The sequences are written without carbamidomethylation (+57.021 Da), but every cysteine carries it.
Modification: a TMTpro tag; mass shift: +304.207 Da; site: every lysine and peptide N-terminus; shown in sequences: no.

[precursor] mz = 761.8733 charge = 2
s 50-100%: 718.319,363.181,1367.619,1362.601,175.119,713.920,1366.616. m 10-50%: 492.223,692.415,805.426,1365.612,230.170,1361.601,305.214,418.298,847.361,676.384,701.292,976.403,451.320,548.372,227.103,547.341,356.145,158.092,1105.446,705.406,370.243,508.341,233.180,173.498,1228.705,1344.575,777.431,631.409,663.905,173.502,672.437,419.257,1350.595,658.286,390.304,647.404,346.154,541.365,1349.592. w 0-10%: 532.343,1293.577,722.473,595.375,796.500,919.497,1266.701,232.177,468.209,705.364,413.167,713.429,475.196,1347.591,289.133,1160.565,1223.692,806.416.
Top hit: LEEEPEEGMR
Certainty: 0.99
Lower-ranked matches: none close
Formula: C57[13C]7H104N14[15N]2O24S
Calculated mass: 1521.7306 Da
Explained intensity: 44%
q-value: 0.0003
Annotation:
175.119: y1
363.181: y3
492.223: y4
718.319: y6
847.361: y7
976.403: y8
1105.446: y9
418.298: b1
547.341: b2
676.384: b3
805.426: b4
1160.565: b7
158.092: y1-NH3
289.133: y2-NH3
346.154: y3-NH3
475.196: y4-NH3
701.292: y6-NH3
390.304: a1
777.431: a4
356.145: internal EEP
413.167: internal PEEG
305.214: cleaved tag

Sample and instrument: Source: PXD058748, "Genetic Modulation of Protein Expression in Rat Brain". Source organism: Rattus norvegicus. Conditions of this sample: material: whole brain. Digestion of the proteins employed trypsin. Spectra from Orbitrap Fusion, fragmentation method HCD.